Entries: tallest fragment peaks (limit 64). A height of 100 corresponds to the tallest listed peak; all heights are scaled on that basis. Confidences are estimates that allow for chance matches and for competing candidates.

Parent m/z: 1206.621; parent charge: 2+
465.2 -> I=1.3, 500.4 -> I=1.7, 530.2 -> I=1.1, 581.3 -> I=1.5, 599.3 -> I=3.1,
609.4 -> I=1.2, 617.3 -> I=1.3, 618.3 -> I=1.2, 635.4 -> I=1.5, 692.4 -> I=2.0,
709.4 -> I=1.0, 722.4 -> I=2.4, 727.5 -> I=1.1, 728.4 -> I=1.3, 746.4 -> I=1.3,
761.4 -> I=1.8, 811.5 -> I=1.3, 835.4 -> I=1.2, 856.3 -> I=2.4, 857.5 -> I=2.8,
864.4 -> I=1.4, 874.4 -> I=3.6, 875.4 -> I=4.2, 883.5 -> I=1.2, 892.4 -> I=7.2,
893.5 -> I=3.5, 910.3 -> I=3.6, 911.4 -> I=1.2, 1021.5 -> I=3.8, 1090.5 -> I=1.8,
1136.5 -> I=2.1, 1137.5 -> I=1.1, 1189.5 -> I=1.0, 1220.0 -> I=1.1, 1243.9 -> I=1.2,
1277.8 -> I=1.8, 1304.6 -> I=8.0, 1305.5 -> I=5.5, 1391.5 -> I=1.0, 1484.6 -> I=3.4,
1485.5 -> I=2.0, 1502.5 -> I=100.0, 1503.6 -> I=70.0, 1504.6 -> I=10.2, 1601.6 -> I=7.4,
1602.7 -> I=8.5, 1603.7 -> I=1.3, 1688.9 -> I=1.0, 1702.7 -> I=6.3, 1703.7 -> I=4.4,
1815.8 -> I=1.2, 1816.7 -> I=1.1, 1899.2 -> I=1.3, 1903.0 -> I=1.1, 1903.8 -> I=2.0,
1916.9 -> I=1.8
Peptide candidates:
1) FQSFSLTVPTPADGEILLDFSK: 0.99
Modified residues: none
Molecular formula: C112H170N24O35
Calculated monoisotopic mass: 2411.2260 Da
Backbone bonds with an ion: 7 of 21
Observed mass: 2411.227 Da
Fragment ions: b6-H2O (692.4), y6 (722.4), b8-H2O (892.4), b8 (910.3), b8 13C (911.4), y9 (1021.5), y10 (1136.5), y10 13C (1137.5), y12 (1304.6), y12 13C (1305.5), y14-H2O (1484.6), y14-H2O 13C (1485.5), y14 (1502.5), y14 13C (1503.6), y15 (1601.6), y15 13C (1602.7), y16 (1702.7), y16 13C (1703.7)

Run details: The sample under study is from Bemisia tabaci. Sample conditions: material: whole adult insects; medium: cotton seedlings. Protease used: trypsin. What were the spectra measured on? LTQ Orbitrap Velos. Fragment m/z values are accurate only to about 0.5.